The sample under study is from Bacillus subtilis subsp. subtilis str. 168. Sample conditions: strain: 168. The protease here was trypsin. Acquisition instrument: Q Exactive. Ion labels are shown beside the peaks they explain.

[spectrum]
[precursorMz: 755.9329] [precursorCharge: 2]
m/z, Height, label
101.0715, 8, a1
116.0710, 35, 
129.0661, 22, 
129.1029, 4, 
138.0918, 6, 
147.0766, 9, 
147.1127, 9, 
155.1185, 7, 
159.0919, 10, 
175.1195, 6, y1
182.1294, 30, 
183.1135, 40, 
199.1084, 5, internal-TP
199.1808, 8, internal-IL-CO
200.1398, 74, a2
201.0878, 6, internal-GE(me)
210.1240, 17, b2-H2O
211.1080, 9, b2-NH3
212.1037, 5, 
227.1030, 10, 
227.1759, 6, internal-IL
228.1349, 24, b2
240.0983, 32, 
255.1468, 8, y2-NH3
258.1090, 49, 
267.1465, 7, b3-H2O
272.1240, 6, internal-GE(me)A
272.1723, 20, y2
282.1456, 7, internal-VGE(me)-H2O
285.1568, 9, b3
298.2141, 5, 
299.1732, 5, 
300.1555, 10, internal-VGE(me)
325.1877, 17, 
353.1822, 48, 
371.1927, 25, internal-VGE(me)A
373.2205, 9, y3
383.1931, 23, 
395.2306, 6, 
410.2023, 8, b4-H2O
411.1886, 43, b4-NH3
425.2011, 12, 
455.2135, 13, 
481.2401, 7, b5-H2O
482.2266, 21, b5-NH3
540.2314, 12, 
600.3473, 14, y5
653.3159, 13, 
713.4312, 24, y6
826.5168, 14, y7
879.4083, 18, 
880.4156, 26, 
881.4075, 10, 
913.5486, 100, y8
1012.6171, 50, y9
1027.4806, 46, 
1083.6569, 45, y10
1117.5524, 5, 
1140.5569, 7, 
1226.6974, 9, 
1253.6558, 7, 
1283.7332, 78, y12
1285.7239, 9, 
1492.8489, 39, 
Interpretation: QVGE(me)AVSILNLTPR - highly likely, 90%
Modifications: methylation on E4
Monoisotopic mass: 1509.8515 Da
Precursor error: -0.2 ppm
Bonds covered: 11 of 13
Protein: Large ribosomal subunit protein uL22 (rplV, P42060)
Protein positions: 28-41